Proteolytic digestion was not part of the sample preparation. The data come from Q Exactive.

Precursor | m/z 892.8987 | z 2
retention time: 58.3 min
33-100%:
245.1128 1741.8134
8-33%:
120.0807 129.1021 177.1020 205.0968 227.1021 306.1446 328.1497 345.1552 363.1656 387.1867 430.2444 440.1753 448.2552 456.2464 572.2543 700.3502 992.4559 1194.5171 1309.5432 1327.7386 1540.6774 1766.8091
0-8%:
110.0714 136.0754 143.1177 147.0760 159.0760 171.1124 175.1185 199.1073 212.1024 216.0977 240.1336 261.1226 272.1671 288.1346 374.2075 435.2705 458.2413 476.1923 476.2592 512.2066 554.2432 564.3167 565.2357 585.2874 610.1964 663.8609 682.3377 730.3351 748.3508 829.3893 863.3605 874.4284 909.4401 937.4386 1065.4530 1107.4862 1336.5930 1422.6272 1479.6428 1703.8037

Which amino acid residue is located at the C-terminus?
It is glutamate (E).

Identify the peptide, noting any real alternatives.
GFTGIDSDYEKPETPE (high, 99%)

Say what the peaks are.
| m/z | ion |
|---|---|
| 245.1128 | y2 +PE |
| 572.2543 | y5 +PET |
| 700.3502 | y6 +K |
| 829.3893 | y7 +E |
| 992.4559 | y8 +Y |
| 1107.4862 | y9 +D |
| 554.2432 | y9^2+ |
| 1194.5171 | y10 +S |
| 1309.5432 | y11 +D |
| 1422.6272 | y12 +I |
| 1479.6428 | y13 +G |
| 205.0968 | b2 +GF |
| 306.1446 | b3 +T |
| 363.1656 | b4 +G |
| 1540.6774 | b14 |
| 227.1021 | y2-H2O |
| 328.1497 | y3-H2O |
| 682.3377 | y6-H2O |
| 288.1346 | b3-H2O |
| 345.1552 | b4-H2O |
| 458.2413 | b5-H2O |
| 177.1020 | a2 |
| 143.1177 | internal GI-CO |
| 159.0760 | internal TG |
| 171.1124 | internal GI |
| 199.1073 | internal TP |
| 387.1867 | internal TGID |
| 456.2464 | internal KPET |
| 120.0807 | imm F |
| 136.0754 | imm Y |

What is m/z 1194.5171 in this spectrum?
m/z 1194.5171 = y10; the last 10 residues (SDYEKPETPE), charge 1+.

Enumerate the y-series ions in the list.
y2, y5, y6, y7, y8, y9, y10, y11, y12 and y13.

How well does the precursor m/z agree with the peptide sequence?
The m/z should be 892.8967 in theory, so the error is +2.2 ppm.